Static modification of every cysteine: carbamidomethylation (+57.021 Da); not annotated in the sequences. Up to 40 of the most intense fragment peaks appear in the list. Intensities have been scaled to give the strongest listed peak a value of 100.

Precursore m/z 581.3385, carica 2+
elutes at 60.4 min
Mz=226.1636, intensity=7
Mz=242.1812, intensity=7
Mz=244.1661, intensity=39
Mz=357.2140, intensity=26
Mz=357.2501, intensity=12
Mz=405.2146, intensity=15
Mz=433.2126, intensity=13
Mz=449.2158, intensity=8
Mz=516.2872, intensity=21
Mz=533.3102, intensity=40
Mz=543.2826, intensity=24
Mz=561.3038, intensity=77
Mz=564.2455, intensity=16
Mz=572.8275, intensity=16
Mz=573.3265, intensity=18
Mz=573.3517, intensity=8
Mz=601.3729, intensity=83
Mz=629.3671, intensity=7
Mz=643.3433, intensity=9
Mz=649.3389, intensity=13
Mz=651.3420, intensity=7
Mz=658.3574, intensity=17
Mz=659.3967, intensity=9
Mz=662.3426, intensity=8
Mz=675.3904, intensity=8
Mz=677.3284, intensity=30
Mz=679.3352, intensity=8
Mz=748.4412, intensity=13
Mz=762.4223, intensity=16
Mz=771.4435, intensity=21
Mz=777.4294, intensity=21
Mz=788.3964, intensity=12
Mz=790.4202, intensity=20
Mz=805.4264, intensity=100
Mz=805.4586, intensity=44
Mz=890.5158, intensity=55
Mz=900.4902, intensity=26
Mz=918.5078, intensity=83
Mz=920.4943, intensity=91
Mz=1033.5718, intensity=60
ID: KLDGFPFLPK 99%
Modified residues: none | Chemical formula: C58H88N12O13 | Theoretical neutral mass: 1160.6594 Da | Precursor error: +2.6 ppm | Cleavages seen: 8 of 9 | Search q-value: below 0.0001 | Order not fixed by the main ion series: P9-K10
Marked peaks: 805.4264: b7; 920.4943: y8; 601.3729: y5; 918.5078: b8; 561.3038: b5; 1033.5718: y9; 890.5158: a8; 805.4586: y7; 533.3102: a5; 244.1661: y2; 357.2140: b3; 777.4294: a7; 573.3265: p-NH3(2+) 13C; 658.3574: b6; 572.8275: p-NH3(2+); 433.2126: int. LDGF; 748.4412: y6; 788.3964: b7-NH3; 357.2501: y3; 449.2158: int. GFPF

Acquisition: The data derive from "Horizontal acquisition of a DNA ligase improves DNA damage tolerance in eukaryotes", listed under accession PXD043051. Sample species: Adineta vaga. Conditions of this sample: material: whole animal soluble protein extract. Proteolytic enzyme: trypsin. Data acquired on timsTOF Pro.